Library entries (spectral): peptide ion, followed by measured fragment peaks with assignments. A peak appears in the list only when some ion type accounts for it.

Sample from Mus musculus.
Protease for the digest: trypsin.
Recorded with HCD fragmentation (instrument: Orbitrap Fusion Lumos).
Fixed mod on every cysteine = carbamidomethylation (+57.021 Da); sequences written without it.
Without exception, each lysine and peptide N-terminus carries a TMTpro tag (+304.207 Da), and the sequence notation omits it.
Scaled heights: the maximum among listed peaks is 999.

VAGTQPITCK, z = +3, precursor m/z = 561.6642
101.071 182 Q immonium
183.149 611 internal-PI-CO
197.127 29 internal-IT-H2O
211.144 162 internal-PI
215.139 55 internal-IT
262.085 34 internal-TC
294.179 45 internal-PIT-H2O
305.215 285 tag ion
306.179 110 y2²⁺
312.192 114 internal-PIT
356.703 41 y3²⁺
376.288 84 a1
404.239 40 y4-H2O²⁺
404.283 508 b1
451.320 793 y1
452.766 66 y5-H2O²⁺
461.772 147 y5²⁺
475.320 313 b2
532.341 355 b3
605.394 32 a4
611.351 522 y2
615.379 293 b4-H2O
633.389 368 b4
712.399 999 y3
733.455 113 a5
743.436 146 b5-H2O
761.449 898 b5
825.482 74 y4
922.536 221 y5
Est. probability: 99%

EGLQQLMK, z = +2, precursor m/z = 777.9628
102.055 74 E immonium
305.214 619 tag ion
406.262 153 a1
434.258 582 b1
451.321 999 y1
491.279 270 b2
576.367 239 a3
582.361 715 y2
604.362 570 b3
695.445 463 y3
732.425 635 b4
769.451 300 prec-NH3²⁺
806.477 130 y4-NH3
823.505 499 y4
860.476 900 b5
951.554 220 y5
973.564 904 b6
1087.582 147 b7-NH3
1104.609 413 b7
1121.665 429 y7
Est. probability: 99%